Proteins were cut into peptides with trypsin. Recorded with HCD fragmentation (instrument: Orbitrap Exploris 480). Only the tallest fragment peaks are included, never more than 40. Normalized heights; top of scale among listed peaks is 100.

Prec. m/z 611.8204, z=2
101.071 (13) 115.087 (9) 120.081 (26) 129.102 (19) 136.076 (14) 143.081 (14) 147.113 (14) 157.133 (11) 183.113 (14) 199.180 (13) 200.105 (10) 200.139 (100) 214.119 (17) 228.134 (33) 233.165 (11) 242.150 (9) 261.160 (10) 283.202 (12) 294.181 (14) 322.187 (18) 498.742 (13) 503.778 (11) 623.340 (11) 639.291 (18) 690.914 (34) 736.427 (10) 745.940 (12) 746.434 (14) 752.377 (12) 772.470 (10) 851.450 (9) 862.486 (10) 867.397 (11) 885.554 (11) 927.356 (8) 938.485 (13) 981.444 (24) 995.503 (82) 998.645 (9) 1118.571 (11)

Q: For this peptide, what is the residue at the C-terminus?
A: Residue: lysine (K).

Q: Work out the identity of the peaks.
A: y1 +K at 147.113, y2 +F at 294.181, y5 +SEI at 623.340, y6 +I at 736.427, y7 +D at 851.450, y8 +S at 938.485, y9 +G at 995.503, b2 +NL at 228.134, y1-H2O at 129.102, a2 at 200.139, int IF-CO at 233.165, int IF at 261.160, immonium F at 120.081

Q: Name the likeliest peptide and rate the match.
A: NLGSDISEIFK
Confidence in the match: 99%
Could also be: none in contention
Another precursor seems to contribute: GAINDLMADFR (2+, m/z 611.80): b3 at 242.150, y2 at 322.187, y5 at 639.291, y6 at 752.377, y7 at 867.397, y8 at 981.444